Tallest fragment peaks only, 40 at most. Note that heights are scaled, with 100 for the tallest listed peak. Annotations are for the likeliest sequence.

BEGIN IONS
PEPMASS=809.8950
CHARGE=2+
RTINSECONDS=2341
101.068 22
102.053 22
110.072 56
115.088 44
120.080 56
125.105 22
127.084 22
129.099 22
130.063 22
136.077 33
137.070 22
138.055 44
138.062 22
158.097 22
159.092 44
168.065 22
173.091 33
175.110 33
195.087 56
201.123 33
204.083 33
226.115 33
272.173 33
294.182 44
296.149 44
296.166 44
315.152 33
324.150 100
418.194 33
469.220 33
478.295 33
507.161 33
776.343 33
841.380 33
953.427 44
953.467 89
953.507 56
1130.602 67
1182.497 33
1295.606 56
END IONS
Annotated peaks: 294.182 [y2]; 953.467 [y8]; 1295.606 [y11]; 324.150 [b2]; 296.149 [a2]; 110.072 [immonium H]; 120.080 [immonium F]; 136.077 [immonium Y]; 159.092 [immonium W]
ID: HWINDPNGPMYFK (probable, 85%)
Molecular formula: C76H103N19O19S
Theoretical neutral mass: 1617.7398 Da
Error: +22.0 ppm
Bonds covered: 3 of 12
Species: Cannabis sativa
Precursor neutral mass: 1617.775 Da
Order taken from the database: H1-W2, I3-D5, P6-Y11, F12-K13

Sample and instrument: The specimen is from Cannabis sativa. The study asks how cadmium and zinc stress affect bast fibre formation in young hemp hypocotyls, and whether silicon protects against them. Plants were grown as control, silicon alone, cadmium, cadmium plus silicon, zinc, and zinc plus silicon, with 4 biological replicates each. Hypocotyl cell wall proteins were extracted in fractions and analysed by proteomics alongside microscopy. Sample details: material: hypocotyl; treatment: cadmium + silicon. Digested with trypsin. MS2 spectra: CID, acquired on TripleTOF 6600.